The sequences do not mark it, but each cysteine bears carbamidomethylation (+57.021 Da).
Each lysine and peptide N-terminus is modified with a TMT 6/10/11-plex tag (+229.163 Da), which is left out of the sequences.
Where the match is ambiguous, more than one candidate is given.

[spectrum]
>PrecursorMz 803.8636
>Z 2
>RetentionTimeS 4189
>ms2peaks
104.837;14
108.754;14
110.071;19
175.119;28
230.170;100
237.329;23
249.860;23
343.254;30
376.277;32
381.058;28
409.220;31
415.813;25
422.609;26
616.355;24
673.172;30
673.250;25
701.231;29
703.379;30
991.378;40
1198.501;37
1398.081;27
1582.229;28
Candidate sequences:
- LTGDCCFDYAR | 90%
Modifications: only the fixed ones
Elemental formula: C65[13C]4H104N17[15N]O22S2
Calculated mass: 1605.7119 Da
Matched intensity: 44%
Bond coverage: 4 of 10
From protein: Somatomedin B and thrombospondin type 1 domain containing (SBSPON, A0ABI7W776)
Location: 58-68
Residues whose order the peaks leave open: T2-D4, C5-D8, Y9-A10
Matched peaks:
- 230.170: whole tag
- 991.378: y7
- 1198.501: b8
- 409.220: y3
- 343.254: b1
- 175.119: y1
- 616.355: b4

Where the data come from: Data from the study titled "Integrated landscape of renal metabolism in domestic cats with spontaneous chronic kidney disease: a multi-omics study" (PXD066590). The specimen is from Felis catus. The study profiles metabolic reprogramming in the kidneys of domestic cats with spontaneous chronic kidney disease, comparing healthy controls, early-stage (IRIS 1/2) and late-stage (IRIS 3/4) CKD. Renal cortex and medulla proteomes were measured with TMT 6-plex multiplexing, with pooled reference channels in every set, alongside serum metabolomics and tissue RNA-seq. Recorded for this sample: material: kidney medulla. Digestion: trypsin. Source instrument: Orbitrap Fusion Lumos.